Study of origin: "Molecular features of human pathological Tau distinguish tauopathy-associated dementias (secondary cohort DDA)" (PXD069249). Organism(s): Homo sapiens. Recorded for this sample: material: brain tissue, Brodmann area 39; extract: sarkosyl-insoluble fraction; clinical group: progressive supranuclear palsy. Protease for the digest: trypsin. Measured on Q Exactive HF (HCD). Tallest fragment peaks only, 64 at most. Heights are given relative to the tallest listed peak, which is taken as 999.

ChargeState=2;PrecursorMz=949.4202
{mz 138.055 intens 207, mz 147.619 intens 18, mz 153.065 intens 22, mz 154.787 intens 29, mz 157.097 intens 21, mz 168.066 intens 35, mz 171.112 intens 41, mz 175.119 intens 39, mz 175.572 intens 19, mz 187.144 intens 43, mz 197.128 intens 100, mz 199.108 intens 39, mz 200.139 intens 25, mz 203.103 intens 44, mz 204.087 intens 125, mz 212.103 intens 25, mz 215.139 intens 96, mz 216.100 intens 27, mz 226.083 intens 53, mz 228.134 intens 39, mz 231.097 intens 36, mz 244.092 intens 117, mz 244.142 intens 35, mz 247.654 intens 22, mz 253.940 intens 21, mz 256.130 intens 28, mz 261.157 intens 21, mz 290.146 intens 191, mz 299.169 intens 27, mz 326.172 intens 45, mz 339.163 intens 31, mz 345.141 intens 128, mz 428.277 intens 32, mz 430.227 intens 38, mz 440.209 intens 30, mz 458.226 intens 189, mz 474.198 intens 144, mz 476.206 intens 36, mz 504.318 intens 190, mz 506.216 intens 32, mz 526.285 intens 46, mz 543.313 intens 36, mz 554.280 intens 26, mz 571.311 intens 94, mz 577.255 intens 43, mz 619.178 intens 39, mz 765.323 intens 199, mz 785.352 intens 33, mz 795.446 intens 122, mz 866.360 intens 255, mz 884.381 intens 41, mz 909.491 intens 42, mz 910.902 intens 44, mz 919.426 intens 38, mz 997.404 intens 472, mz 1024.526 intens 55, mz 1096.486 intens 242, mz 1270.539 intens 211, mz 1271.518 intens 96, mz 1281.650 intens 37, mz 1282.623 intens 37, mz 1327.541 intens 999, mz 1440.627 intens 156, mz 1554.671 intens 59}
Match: ITENIGC(pam)VMTGMTADS(fo)R, probability 90%
Mods: propionamide on C7 and formylation on S16
Molecular formula: C75H128N22O29S3
Monoisotopic mass: 1896.8380 Da
Mass error: -6.4 ppm
Intensity explained: 71%
Cleavages seen: 13 of 16
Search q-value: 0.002
Taxon: Homo sapiens
Precursor neutral mass: 1896.826 Da
Residues whose order the peaks leave open: I1-T2, G11-M12, A14-D15
Fragment annotation:
  175.119 y_1
  290.146 y_2
  476.206 y_4
  577.255 y_5
  765.323 y_7
  866.360 y_8
  997.404 y_9
  1096.486 y_10
  1270.539 y_11
  1327.541 y_12
  1440.627 y_13
  1554.671 y_14
  215.139 b_2
  458.226 b_4
  571.311 b_5
  884.381 y_16-NH3^2+
  197.128 b_2-H2O
  326.172 b_3-H2O
  440.209 b_4-H2O
  554.280 b_5-NH3
  785.352 b_7-NH3
  187.144 a_2
  430.227 a_4
  543.313 a_5
  171.112 IG internal
  200.139 NI-CO internal
  203.103 TE-CO internal
  216.100 EN-CO internal
  226.083 EN-H2O internal
  228.134 NI internal
  231.097 TE internal
  244.092 EN internal
  345.141 TEN internal